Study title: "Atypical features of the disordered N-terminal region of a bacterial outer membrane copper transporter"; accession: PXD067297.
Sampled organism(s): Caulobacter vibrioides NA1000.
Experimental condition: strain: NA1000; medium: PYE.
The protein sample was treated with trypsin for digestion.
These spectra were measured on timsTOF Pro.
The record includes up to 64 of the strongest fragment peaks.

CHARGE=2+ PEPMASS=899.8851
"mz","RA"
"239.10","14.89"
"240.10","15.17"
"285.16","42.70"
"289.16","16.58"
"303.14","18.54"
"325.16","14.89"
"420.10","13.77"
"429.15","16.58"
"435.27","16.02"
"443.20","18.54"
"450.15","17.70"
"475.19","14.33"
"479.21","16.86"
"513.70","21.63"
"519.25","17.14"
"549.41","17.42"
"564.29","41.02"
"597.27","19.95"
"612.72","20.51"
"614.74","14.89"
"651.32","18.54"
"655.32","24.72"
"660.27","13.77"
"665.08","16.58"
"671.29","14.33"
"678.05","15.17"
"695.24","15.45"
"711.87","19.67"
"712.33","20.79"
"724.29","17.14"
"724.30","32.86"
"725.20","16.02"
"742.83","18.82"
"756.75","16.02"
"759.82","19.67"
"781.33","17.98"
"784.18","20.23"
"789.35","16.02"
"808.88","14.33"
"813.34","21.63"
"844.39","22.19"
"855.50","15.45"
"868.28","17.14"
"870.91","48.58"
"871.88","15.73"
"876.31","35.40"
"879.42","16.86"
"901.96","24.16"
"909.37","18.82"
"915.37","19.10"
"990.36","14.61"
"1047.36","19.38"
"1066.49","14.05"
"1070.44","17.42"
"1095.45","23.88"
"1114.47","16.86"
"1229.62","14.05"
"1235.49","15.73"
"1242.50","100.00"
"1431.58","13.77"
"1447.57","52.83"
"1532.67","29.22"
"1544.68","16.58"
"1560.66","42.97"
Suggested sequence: GFPVYSDDMTYNGLYG, tentative
Precursor neutral mass: 1797.756 Da
Peak assignments: b5 (564.29) | b6 (651.32) | b10-H2O (1095.45) | y11 (1235.49) | b13 (1447.57) | a14 (1532.67) | b14 (1560.66)